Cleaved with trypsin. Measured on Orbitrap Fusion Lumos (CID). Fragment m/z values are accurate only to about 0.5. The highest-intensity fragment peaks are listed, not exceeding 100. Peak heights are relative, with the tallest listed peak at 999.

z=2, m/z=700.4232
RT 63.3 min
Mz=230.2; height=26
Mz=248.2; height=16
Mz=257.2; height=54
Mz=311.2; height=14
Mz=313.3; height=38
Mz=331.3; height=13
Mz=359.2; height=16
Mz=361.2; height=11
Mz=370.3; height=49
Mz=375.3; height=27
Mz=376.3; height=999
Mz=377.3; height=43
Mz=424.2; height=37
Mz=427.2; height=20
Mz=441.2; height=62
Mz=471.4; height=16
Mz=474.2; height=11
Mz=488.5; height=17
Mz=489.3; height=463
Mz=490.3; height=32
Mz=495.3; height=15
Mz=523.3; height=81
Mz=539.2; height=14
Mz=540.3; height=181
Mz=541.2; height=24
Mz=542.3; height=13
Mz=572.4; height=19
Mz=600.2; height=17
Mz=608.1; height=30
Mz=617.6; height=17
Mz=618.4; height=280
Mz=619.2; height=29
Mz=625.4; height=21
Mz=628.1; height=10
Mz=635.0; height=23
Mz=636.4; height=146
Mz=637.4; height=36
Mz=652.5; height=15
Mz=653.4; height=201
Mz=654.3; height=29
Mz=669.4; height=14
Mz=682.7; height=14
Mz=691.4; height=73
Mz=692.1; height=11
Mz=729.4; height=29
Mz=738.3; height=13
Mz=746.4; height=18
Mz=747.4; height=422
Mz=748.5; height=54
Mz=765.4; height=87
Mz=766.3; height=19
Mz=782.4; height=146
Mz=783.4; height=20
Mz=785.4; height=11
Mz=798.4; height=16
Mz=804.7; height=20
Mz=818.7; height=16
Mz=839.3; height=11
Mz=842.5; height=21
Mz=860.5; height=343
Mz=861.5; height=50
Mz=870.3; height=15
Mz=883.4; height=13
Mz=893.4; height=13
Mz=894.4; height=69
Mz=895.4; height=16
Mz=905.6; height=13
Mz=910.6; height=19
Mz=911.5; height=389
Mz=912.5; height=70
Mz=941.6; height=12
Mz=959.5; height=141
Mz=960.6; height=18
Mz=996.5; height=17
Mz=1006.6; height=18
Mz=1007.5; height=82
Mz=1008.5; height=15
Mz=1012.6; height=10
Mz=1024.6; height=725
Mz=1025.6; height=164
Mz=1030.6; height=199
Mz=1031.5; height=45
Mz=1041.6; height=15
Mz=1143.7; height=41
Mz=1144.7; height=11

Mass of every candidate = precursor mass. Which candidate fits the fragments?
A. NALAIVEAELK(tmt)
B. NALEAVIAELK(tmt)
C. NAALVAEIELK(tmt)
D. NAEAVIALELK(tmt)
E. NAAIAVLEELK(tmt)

Answer: E
A count of matched b and y ions gives 10 for A, 7 for B, 15 for C, 8 for D and 18 for E.

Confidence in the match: secure
What each peak is: 376.3 is y1; 489.3 is y2; 618.4 is y3; 747.4 is y4; 860.5 is y5; 959.5 is y6; 1030.6 is y7; 1143.7 is y8; 257.2 is b3; 370.3 is b4; 441.2 is b5; 540.3 is b6; 653.4 is b7; 782.4 is b8; 911.5 is b9; 1024.6 is b10; 729.4 is y4-18; 842.5 is y5-18; 424.2 is b5-17; 523.3 is b6-17; 636.4 is b7-17; 765.4 is b8-17; 894.4 is b9-17; 1007.5 is b10-17; 625.4 is a7; 691.4 is precursor-18^2; 377.3 is y1 iso1; 490.3 is y2 iso1; 541.2 is b6 iso1; 619.2 is y3 iso1; 637.4 is b7-17 iso1; 654.3 is b7 iso1; 748.5 is y4 iso1; 766.3 is b8-17 iso1; 783.4 is b8 iso1; 861.5 is y5 iso1; 895.4 is b9-17 iso1; 912.5 is b9 iso1; 960.6 is y6 iso1; 1008.5 is b10-17 iso1; 1025.6 is b10 iso1; 1031.5 is y7 iso1; 1144.7 is y8 iso1